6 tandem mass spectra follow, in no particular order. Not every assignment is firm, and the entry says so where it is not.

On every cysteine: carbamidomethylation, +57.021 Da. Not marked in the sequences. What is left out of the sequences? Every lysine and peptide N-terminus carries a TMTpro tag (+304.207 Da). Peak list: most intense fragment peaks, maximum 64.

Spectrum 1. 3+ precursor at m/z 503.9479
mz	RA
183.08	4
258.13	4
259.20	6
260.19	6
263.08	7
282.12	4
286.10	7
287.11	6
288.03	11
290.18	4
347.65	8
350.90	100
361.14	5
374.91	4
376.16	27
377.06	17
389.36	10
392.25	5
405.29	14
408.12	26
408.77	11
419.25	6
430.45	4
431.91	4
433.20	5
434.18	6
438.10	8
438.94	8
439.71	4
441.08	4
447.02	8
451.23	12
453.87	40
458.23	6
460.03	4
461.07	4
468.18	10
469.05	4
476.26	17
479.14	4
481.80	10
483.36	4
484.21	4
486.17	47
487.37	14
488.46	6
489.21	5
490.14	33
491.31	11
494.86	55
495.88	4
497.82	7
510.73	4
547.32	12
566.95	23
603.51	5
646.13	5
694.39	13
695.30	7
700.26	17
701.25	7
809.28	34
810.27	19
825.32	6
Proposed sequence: ELFDPIISDR selected as M+1
Match confidence: 0.99
Peak labels: 350.90 y6++, 453.87 b5++, 809.28 b4, 490.14 y4, 408.12 y7++, 566.95 b7++, 810.27 b4 isotope, 700.26 y6, 405.29 b4++, 694.39 b3, 547.32 b2, 491.31 y4 isotope, 481.80 y8++, 695.30 b3 isotope, 701.25 y6 isotope, 434.18 b1, 290.18 y2

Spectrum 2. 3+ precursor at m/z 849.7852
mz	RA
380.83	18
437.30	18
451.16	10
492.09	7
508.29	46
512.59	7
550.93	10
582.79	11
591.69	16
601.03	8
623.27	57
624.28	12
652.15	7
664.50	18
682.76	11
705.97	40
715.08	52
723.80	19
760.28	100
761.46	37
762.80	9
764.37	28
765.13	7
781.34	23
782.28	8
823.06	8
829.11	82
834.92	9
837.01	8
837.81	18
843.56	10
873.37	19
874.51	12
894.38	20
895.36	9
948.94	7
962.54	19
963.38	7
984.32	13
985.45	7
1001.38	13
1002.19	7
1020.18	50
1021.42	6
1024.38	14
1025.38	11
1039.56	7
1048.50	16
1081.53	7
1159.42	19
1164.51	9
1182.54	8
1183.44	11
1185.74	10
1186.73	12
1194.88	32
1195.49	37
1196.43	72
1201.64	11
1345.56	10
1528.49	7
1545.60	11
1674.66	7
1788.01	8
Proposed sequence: FSIENEGTYTVQIHDGK selected as M+1
Match confidence: 0.99
Peak labels: 760.28 y4, 623.27 y3, 715.08 b10-H2O++, 1020.18 b15++, 508.29 y2, 761.46 y4 isotope, 764.37 b11-H2O++, 781.34 b4, 894.38 b13++, 873.37 y5, 962.54 b14++, 723.80 b10++, 837.81 b12++, 380.83 y4++, 437.30 y5++, 591.69 b8++, 1048.50 b16++ or y16++, 1024.38 b6, 1001.38 y6, 874.51 y5 isotope, 582.79 b8-H2O++, 682.76 y9++, 1201.64 y8, 1025.38 b6 isotope, 1545.60 b11, 843.56 parent-H2O+++, 1345.56 b9, 451.16 y1, 550.93 y7++, 1164.51 b8-H2O, 782.28 b4 isotope, 1182.54 b8, 1002.19 y6 isotope, 652.15 b3, 512.59 b6++, 1081.53 b7

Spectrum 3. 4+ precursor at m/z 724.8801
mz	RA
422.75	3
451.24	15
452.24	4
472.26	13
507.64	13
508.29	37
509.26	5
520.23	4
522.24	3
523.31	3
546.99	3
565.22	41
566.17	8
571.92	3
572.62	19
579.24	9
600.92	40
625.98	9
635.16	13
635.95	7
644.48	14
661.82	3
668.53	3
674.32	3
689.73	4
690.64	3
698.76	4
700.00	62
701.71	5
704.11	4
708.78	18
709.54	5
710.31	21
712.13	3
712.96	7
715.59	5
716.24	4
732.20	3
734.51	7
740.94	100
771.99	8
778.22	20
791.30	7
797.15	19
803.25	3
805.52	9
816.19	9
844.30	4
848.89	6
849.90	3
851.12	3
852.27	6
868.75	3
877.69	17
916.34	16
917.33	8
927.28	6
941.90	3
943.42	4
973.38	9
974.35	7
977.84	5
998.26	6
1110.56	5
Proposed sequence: AQP(ox)VQVAEGSEPDGFWEALGGK
Match confidence: 0.65
Peak labels: 740.94 y11++, 700.00 b11-H2O++, 565.22 y3, 600.92 b9++, 508.29 y2, 708.78 b11++, 877.69 y14++, 451.24 y1, 644.48 b10++, 472.26 b6++, 805.52 y12++, 566.17 y3 isotope, 848.89 y13++, 509.26 y2 isotope, 716.24 b4, 943.42 b6, 844.30 b5, 452.24 y1 isotope, 941.90 y15++

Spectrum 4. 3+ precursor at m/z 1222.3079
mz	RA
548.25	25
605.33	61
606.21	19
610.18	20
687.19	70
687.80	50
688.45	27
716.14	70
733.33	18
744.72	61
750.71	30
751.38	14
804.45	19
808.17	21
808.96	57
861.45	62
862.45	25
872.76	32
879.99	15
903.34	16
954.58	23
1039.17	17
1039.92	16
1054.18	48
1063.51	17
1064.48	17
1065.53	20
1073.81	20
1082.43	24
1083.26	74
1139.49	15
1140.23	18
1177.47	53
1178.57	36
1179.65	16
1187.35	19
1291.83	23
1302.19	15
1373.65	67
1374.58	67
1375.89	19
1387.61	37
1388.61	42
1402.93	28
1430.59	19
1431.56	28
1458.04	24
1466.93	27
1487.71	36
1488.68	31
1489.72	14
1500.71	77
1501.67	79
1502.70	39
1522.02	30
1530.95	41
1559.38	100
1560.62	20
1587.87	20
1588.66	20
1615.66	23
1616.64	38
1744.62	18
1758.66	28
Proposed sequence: ELEQVCN(deam)PIISGLYQGAGGPGPGGFGAQGPK
Match confidence: 0.50
Next best: ELEQVCNPIISGLYQGAGGPGPGGFGAQGPK selected as M+1 0.25; ELEQVCNPIISGLYQ(deam)GAGGPGPGGFGAQGPK 0.05; ELEQ(deam)VCNPIISGLYQGAGGPGPGGFGAQGPK 0.05
Peak labels, assuming the first: 1559.38 b29++, 1501.67 b10, 1373.65 y12, 1374.58 y12 isotope, 861.45 y6, 605.33 y3, 1054.18 b16++, 1388.61 b9, 1530.95 b28++, 1502.70 b10 isotope, 1616.64 y30++, 1487.71 y14, 872.76 y17++, 1488.68 y14 isotope, 1402.93 b25++, 1431.56 y27++ or b26++, 1466.93 b27++, 548.25 y2, 862.45 y6 isotope, 1082.43 y21++, 1615.66 y16, 808.17 y16++, 1065.53 y8, 610.18 y10++, 606.21 y3 isotope, 804.45 y5, 1430.59 y13, 733.33 y4, 1063.51 b6, 1039.17 y20++, 903.34 b5, 1139.49 y22++, 879.99 b13++, 751.38 b10++

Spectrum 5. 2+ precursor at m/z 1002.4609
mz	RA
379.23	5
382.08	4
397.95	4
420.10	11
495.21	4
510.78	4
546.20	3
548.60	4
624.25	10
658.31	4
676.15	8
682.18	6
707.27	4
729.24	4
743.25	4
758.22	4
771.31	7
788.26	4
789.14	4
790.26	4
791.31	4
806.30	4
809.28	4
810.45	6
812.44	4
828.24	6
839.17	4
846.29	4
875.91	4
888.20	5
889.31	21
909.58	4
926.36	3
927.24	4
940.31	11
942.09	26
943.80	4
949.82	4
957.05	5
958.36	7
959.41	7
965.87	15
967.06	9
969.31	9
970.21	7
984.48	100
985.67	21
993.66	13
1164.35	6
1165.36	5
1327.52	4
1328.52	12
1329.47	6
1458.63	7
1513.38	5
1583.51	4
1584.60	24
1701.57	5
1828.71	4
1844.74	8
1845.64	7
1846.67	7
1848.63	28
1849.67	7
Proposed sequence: DAGQYSCEIENEAGR selected as M+1
Match confidence: 0.90
Peak labels: 993.66 parent-NH3++, 1328.52 b9, 420.10 b1, 676.15 b4, 771.31 y7-NH3, 1164.35 y10, 1329.47 b9 isotope, 1165.36 y10 isotope, 1327.52 y11, 788.26 y7, 1583.51 y14, 1828.71 b14, 839.17 b5, 926.36 b6, 546.20 y5

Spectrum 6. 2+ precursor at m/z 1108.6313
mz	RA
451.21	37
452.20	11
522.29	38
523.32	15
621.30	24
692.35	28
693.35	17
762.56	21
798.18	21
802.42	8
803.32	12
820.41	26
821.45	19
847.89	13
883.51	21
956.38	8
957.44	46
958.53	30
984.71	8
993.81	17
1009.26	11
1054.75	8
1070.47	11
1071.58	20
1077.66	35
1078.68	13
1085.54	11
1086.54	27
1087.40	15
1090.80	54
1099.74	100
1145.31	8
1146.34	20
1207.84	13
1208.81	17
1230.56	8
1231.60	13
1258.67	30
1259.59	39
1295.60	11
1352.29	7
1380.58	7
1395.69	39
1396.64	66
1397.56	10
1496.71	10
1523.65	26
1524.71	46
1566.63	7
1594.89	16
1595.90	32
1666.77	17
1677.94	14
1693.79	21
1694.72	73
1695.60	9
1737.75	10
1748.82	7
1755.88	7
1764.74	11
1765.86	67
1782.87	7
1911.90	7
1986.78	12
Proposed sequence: RGSNTTSHLHQ(deam)AVAK
Match confidence: 0.65
Next best: RGSN(deam)TTSHLHQAVAK 0.25
Peak labels, assuming the first: 1099.74 parent-H2O++, 1694.72 b13, 1765.86 b14, 1396.64 y10, 1524.71 b11, 1395.69 b10, 522.29 y2, 451.21 y1, 1595.90 b12, 958.53 y6, 1258.67 b9, 692.35 y4, 820.41 b5, 621.30 y3, 883.51 b14++, 1071.58 y7, 821.45 y5, 1208.81 y8, 1594.89 y12-NH3, 523.32 y2 isotope, 847.89 b13++, 803.32 b5-NH3, 1295.60 y9, 452.20 y1 isotope, 1397.56 y10 isotope, 1496.71 a11, 1695.60 b13 isotope, 802.42 b5-H2O, 1230.56 a9, 1748.82 b14-NH3, 1755.88 y14

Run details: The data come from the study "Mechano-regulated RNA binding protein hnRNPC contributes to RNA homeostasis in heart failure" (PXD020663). Sampled organism(s): Homo sapiens. Peptides were produced with trypsin as the protease. Instrument = Orbitrap Fusion Lumos; fragmentation = CID. Low-resolution MS/MS; allow 0.5 m/z on fragment masses.